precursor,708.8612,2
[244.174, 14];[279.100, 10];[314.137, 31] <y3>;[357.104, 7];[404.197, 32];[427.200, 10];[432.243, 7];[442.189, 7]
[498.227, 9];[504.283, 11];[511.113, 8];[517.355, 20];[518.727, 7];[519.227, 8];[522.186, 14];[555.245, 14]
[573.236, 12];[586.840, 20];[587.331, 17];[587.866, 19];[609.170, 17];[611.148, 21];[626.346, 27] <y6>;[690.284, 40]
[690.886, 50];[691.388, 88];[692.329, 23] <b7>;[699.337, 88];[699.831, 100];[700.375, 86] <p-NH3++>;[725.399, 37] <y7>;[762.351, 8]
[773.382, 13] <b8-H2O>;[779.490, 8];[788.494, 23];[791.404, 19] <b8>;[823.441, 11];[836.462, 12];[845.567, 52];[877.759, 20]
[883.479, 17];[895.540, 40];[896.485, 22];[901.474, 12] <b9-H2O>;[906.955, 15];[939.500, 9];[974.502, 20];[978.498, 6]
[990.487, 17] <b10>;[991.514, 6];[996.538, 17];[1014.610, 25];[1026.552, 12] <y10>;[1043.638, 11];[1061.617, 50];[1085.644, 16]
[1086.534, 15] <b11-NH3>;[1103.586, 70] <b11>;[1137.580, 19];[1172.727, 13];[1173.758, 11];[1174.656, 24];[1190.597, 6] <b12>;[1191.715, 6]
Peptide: STTTMGLVQALSAH - moderate
Measured neutral mass: 1415.708 Da

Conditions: Source species: Saccharomyces cerevisiae. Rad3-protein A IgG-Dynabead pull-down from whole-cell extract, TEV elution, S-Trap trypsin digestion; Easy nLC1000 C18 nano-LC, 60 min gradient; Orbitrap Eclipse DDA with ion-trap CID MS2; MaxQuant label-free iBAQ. Sample details: material: Rad3-protein A immunoprecipitate (TFIIH) from whole-cell extract; medium: CSM minus leucine; extract: IgG pull-down, TEV elution, trypsin digest. Protease for the digest: trypsin. MS used: Orbitrap Eclipse. Peaks come from MaxQuant's processed lists, in which most multiply charged fragments are given as 1+.